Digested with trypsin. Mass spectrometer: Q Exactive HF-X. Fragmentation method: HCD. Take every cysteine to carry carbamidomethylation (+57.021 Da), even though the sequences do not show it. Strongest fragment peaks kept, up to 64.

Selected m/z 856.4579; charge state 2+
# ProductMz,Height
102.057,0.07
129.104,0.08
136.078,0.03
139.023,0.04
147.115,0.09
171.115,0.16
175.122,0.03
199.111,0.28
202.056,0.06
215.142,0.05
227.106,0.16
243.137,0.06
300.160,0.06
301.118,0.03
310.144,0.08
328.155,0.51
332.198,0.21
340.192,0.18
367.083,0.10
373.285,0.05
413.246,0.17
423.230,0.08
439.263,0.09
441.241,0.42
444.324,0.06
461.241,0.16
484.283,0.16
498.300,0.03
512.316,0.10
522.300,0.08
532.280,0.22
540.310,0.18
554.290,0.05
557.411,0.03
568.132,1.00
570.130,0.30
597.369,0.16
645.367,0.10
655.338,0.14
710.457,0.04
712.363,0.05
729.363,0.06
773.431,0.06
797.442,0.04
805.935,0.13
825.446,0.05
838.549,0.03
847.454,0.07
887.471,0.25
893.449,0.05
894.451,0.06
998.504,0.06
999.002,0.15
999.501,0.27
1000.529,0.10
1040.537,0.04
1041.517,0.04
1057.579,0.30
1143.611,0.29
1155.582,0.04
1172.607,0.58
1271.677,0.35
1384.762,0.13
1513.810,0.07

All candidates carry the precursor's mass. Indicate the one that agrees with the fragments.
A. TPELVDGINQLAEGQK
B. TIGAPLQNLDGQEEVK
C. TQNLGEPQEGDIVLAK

A, sequence TPELVDGINQLAEGQK. The b and y ions that match come to 20 for A, 3 for B and 2 for C.

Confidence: firm, 99%
Peak identities:
* 102.057 = imm(E)
* 129.104 = y(1)-H2O+
* 147.115 = y(1)+
* 171.115 = a(2)+
* 199.111 = b(2)+
* 215.142 = internal EL-CO
* 227.106 = internal PE
* 243.137 = internal EL
* 300.160 = a(3)+
* 310.144 = b(3)-H2O+
* 328.155 = b(3)+
* 332.198 = y(3)+
* 340.192 = internal PEL
* 413.246 = a(4)+
* 423.230 = b(4)-H2O+
* 439.263 = internal PELV
* 441.241 = b(4)+
* 461.241 = y(4)+
* 512.316 = a(5)+
* 522.300 = b(5)-H2O+
* 532.280 = y(5)+
* 540.310 = b(5)+
* 554.290 = internal PELVD
* 645.367 = y(6)+
* 655.338 = b(6)+
* 712.363 = b(7)+
* 773.431 = y(7)+
* 805.935 = y(15)++
* 825.446 = b(8)+
* 847.454 = prec-H2O++
* 887.471 = y(8)+
* 1057.579 = y(10)+
* 1155.582 = y(11)-NH3+
* 1172.607 = y(11)+
* 1271.677 = y(12)+
* 1384.762 = y(13)+
* 1513.810 = y(14)+